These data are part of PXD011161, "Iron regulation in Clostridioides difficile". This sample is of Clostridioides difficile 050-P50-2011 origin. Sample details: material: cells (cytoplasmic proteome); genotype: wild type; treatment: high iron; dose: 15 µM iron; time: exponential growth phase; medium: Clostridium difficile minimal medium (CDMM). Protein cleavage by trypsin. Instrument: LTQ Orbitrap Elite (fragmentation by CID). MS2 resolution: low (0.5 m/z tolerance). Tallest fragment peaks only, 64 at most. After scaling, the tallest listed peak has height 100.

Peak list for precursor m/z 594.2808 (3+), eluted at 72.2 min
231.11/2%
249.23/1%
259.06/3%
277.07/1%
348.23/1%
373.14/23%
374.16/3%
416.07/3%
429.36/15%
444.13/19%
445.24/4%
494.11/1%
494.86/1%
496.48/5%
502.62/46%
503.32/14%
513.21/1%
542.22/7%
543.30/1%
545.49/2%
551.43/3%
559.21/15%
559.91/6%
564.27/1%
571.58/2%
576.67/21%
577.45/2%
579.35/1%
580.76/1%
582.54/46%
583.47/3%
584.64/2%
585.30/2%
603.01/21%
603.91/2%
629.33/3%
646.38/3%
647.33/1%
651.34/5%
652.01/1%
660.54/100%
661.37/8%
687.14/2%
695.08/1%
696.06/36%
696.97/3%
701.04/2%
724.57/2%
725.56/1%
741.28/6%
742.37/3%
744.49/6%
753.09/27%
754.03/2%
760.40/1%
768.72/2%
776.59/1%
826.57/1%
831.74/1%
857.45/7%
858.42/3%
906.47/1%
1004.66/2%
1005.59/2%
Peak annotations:
- 646.38: y5
- 857.45: y7 +PN
- 429.36: y7^2
- 603.01: y10^2 +SIF
- 660.54: y11^2 +D
- 696.06: y12^2 +A
- 753.09: y13^2 +N
- 629.33: y5-17
- 651.34: y11-18^2
- 259.06: b2-18
- 373.14: b3-18
- 444.13: b4-18
- 502.62: y8^2 or y13^3
- 647.33: y5 isotope
- 858.42: y7 isotope
ID: EFNADSIFPNFTHNK (99%)
Mods: none | Formula: C81H113N21O25 | Theoretical neutral mass: 1779.8216 Da | Precursor error: -0.6 ppm | Bonds covered: 6 of 14 | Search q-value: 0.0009 | Neutral mass: 1779.821 Da | Order taken from the database: E1-F2, S6-F8, P9-N10, F11-K15